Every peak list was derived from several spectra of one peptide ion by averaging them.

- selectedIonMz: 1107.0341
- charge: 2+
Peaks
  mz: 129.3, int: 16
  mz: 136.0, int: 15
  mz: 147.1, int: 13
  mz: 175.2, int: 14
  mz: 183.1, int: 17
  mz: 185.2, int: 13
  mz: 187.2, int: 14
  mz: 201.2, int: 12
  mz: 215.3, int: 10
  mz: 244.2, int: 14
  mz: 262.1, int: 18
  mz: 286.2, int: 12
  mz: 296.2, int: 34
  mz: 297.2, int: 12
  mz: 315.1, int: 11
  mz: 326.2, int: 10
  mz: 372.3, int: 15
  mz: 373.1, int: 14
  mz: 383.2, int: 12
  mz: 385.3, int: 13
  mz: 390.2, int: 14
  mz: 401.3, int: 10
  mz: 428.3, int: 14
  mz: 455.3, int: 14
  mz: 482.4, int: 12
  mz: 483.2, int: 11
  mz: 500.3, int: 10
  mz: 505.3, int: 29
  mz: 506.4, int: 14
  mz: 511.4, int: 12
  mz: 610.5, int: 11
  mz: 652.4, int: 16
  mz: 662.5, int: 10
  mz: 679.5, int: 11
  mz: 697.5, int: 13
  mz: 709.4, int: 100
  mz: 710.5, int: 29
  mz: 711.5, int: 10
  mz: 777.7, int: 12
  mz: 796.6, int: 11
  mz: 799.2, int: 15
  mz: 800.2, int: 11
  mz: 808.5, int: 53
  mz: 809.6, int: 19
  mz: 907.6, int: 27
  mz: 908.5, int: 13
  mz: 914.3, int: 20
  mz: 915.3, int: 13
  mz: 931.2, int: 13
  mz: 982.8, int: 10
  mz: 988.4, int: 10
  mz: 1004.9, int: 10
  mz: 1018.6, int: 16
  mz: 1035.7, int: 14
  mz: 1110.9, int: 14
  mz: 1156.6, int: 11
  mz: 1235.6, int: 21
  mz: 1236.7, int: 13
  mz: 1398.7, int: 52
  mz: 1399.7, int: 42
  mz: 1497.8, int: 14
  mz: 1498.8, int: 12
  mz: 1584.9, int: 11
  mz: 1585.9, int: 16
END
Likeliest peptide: VTLADQSVYEAQ(+0.98)VVGFDQDK (confidence 0.70); else VTLADQ(+0.98)SVYEAQVVGFDQDK (confidence 0.30)
The doubt is over which residue is modified.
Peak assignments (first sequence):
147.1 → y1
262.1 → y2
390.2 → y3
505.3 → y4
652.4 → y5
709.4 → y6
808.5 → y7
907.6 → y8
1236.7 → y11
1399.7 → y12
1498.8 → y13
1585.9 → y14
201.2 → b2
385.3 → b4
500.3 → b5
129.3 → y1-H2O
244.2 → y2-H2O
372.3 → y3-H2O
1018.6 → y9-H2O
183.1 → b2-H2O
296.2 → b3-H2O
482.4 → b5-H2O
610.5 → b6-H2O
697.5 → b7-H2O
796.6 → b8-H2O
710.5 → y6+i
809.6 → y7+i
908.5 → y8+i

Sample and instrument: Sample species: Zea mays. For these spectra the fragmentation method was HCD. Fragments were measured at unit resolution, so match them within 0.5 m/z.